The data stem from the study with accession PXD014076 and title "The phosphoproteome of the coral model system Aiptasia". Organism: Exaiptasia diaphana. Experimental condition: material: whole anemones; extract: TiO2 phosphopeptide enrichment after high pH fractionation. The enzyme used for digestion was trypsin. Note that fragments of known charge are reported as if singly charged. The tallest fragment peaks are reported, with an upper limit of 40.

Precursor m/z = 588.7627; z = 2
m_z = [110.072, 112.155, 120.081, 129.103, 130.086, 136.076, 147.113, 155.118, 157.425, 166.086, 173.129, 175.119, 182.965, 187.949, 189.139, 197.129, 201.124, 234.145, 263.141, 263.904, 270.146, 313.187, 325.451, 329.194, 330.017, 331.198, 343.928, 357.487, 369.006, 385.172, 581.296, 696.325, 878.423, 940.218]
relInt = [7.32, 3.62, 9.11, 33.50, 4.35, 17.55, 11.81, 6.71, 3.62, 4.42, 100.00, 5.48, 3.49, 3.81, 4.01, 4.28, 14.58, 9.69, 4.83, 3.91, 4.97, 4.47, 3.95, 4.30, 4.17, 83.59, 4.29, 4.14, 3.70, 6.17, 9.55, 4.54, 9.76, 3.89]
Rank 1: SIS[+79.9663]LDSYPSK
How sure: 99%
Runners-up: none found
Chemical formula: C48H78N11O21P
Theoretical neutral mass: 1175.5111 Da
Precursor error: -0.2 ppm
Matched intensity: 76%
Cleavages seen: 6 of 9
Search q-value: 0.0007
Precursor neutral mass: 1175.511 Da
Order not shown by the fragments: S1-I2, S3-L4, S6-Y7
Ions assigned: {"y1": 147.113, "y2": 234.145, "y3": 331.198, "y5": 581.296, "y6": 696.325, "b2": 201.124, "y1-H2O": 129.103, "y1-NH3": 130.086, "y3-H2O": 313.187, "y8-H3PO4": 878.423, "b3-H3PO4": 270.146, "a2": 173.129, "imm. Y": 136.076}